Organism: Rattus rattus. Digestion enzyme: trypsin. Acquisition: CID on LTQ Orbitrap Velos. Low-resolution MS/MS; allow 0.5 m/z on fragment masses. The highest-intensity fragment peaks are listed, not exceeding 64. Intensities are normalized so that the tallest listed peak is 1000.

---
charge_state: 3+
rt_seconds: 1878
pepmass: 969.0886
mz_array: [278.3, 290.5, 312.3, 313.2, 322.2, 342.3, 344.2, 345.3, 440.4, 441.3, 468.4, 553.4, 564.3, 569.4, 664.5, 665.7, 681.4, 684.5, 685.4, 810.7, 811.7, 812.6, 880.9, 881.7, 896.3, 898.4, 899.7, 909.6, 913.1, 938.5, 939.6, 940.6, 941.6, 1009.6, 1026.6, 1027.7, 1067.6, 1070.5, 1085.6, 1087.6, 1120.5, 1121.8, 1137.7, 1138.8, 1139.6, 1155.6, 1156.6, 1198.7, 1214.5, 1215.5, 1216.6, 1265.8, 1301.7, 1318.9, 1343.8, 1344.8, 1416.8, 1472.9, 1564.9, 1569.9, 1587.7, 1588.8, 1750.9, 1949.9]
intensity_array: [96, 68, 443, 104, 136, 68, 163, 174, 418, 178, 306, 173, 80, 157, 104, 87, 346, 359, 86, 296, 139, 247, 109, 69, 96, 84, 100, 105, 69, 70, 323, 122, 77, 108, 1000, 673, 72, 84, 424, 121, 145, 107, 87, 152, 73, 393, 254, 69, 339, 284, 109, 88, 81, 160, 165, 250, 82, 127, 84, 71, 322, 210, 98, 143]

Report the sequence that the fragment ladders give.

Since the precursor at m/z 969.0886 has charge 3+, its neutral mass is 2904.244 Da.

Beginning at water plus a proton (19.018), read the y ions from the C-terminus:
y2 312.3: +293.3 = maybe H + R; order not shown
y3 440.4: +128.1 = Q
y4 553.4: +113.0 = L/I
y5 681.4: +128.0 = Q
y6 810.7: +129.3 = E
y7 939.6: +128.9 = E
y8 1026.6: +87.0 = S
y9 1155.6: +129.0 = E
y10 1318.9: +163.3 = Y
y 1949.9: +631.0 = an open gap
Subtracting the last y ion from MH+: 955.4 = an open gap

b ions: N-terminus first, starting mass one proton (1.007):
b1 468.4: +467.4 = Y with the terminal +304.21
b2 569.4: +101.0 = T
b3 684.5: +115.1 = D
b4 812.6: +128.1 = Q
b5 899.7: +87.1 = S
b 1085.6: +185.9 = maybe W, or A + D, or E + G, or S + V; order not shown
b 1214.5: +128.9 = E
b 1343.8: +129.3 = E
b 1587.7: +243.9 = maybe D + E, or F + P, or L/I + M, or M(+15.99) + P; order not shown
b 1750.9: +163.2 = Y

The complement of y 1949.9 lies 56.7 from b 899.7: G
The complement of y 1949.9 lies 129.2 from b 1085.6: E

The steps fix [iTRAQ8plex]-YTDQSGEEE[243.9 Da]YESEEQLQ[293.3 Da], where a mass stands for residues that they leave open. Any L could be I.

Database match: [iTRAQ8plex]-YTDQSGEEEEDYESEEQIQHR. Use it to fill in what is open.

- ED: calculated 244.070, observed 243.9
- HR: calculated 293.160, observed 293.3
Total: 2904.248 Da calculated, 2904.244 Da from the precursor.

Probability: 0.99
What each peak is:
mz,ion
312.3,y2
440.4,y3
553.4,y4
681.4,y5
810.7,y6
939.6,y7
1026.6,y8
1155.6,y9
1318.9,y10
1949.9,y15
468.4,b1
569.4,b2
684.5,b3
812.6,b4
899.7,b5
1085.6,b7
1214.5,b8
1343.8,b9
1587.7,b11
1750.9,b12
664.5,y5-17
1009.6,y8-17
1137.7,y9-18
1301.7,y10-17
938.5,b6-18
1067.6,b7-18
1569.9,b11-18
685.4,b3 M+1
811.7,y6 M+1
1027.7,y8 M+1
1156.6,y9 M+1
1215.5,b8 M+1
1588.8,b11 M+1